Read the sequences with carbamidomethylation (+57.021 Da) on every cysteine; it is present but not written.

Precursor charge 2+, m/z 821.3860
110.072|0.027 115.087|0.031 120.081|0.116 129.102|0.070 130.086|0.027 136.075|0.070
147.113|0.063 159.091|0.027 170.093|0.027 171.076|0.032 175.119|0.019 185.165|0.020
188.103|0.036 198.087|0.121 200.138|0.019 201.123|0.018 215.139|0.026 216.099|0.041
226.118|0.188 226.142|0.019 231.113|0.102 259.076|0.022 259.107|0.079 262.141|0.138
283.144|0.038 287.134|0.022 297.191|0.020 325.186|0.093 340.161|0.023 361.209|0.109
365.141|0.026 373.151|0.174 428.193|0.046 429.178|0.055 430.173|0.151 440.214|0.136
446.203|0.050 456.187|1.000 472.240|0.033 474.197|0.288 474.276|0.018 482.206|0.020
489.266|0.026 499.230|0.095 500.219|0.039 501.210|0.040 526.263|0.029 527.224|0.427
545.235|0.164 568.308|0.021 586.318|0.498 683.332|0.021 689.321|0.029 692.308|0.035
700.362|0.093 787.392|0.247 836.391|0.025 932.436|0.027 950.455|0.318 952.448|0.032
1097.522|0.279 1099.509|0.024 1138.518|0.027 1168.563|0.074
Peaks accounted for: 147.11 = y(1) +K, 262.14 = y(2) +D, 361.21 = y(3) +V, 489.27 = y(4) +Q, 586.32 = y(5) +P, 700.36 = y(6) +N, 787.39 = y(7) +S, 950.46 = y(8) +Y, 1097.52 = y(9) +F, 1168.56 = y(10) +A, 259.11 = b(2) +(-17.03)-QF, 373.15 = b(3) +N, 474.20 = b(4) +T, 545.24 = b(5) +A, 692.31 = b(6) +F, 129.10 = y(1)-18, 130.09 = y(1)-17, 472.24 = y(4)-17, 568.31 = y(5)-18, 683.33 = y(6)-17, 456.19 = b(4)-18, 527.22 = b(5)-18, 231.11 = a(2), 446.20 = a(4), 188.10 = internal-NT-28, 198.09 = internal-NT-18, 216.10 = internal-NT, 226.12 = internal-PQ, 287.13 = internal-NTA, 325.19 = internal-PQV, 340.16 = internal-NPQ, 440.21 = internal-PQVD, 120.08 = imm. F, 136.08 = imm. Y
Best match: (-17.03)-QFNTAFYSNPQVDK
Match confidence: 99%
Modifications: cyclisation to pyroglutamate on the N-terminus; Calculated mass: 1640.7471 Da; Mass error: +6.3 ppm; Explained intensity: 83%; Bonds covered: 12 of 13; Observed mass: 1640.757 Da; Order taken from the database: Q1-F2

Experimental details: Proteolysis was carried out with trypsin. The mass spectrometer used was Q Exactive, with HCD as the fragmentation method.